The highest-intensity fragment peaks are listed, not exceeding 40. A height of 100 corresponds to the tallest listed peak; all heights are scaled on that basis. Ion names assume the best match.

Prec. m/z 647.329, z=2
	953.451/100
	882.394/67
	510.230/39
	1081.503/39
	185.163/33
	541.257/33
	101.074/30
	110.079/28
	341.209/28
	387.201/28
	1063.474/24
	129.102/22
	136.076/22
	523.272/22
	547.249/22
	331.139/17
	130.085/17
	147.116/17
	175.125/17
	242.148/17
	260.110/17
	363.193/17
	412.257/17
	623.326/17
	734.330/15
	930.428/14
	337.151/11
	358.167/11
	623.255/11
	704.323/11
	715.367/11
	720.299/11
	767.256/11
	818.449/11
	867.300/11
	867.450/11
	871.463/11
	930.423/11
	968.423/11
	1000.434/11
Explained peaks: 363.193 y3, 510.230 y4, 882.394 y7, 953.451 y8, 1081.503 y9, 541.257 y9(2+), 412.257 b4, 129.102 y1-H2O, 130.085 y1-NH3, 734.330 y6-NH3, 1063.474 y9-H2O, 185.163 a2
Top hit: VLQAMQLM(+15.99)TDK (prob. 90%); alternatively VLQAM(+15.99)QLMTDK (prob. 5%)
Modified residues: oxidation on M8
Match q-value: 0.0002
Measured neutral mass: 1292.643 Da
Stretches of unproven order: V1-L2, M5-L7, T9-K11

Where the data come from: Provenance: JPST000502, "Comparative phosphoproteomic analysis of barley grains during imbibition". Recorded for this sample: organism: Hordeum vulgare; strain: Golden Promise; material: embryo; extract: phosphopeptide enrichment (HAMMOC, titania). The digest was prepared with trypsin. Instrument of acquisition: TripleTOF 5600.